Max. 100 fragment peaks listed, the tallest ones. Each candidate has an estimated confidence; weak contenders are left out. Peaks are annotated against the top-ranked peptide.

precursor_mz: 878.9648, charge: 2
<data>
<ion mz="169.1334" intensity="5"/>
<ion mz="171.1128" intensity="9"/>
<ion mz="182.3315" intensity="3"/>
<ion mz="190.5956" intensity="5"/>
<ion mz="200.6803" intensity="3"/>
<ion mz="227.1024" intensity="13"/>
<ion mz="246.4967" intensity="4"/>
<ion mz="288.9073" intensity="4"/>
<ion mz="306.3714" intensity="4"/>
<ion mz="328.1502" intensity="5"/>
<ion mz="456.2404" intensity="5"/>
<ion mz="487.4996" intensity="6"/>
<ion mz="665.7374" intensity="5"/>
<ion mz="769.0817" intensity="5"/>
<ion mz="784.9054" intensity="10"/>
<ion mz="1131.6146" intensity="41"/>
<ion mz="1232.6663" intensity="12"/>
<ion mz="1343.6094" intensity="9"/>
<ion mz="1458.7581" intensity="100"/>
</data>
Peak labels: {"y10": 1131.6146, "y11": 1232.6663, "y13": 1458.7581, "b2": 171.1128, "y14-H2O^2+": 784.9054, "int(PE)": 227.1024, "int(PET)": 328.1502}
Suggested sequence: VAQPETPVTLQFQGNK
Est. probability: 0.90
Monoisotopic mass: 1755.9155 Da | Backbone bonds with an ion: 4 of 15 | From protein: E1A-binding protein p400 (Ep400, Q8CHI8) | Protein positions: 1537-1552 | Order not shown by the fragments: V1-A2, P4-E5, P7-K16

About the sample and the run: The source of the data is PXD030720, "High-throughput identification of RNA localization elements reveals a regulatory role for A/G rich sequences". Taxon: Mus musculus. Proteolysis was carried out with trypsin. The experiment used Q Exactive HF as its mass spectrometer. Processing: isotope clusters collapsed and converted to charge 1; other peaks left as measured.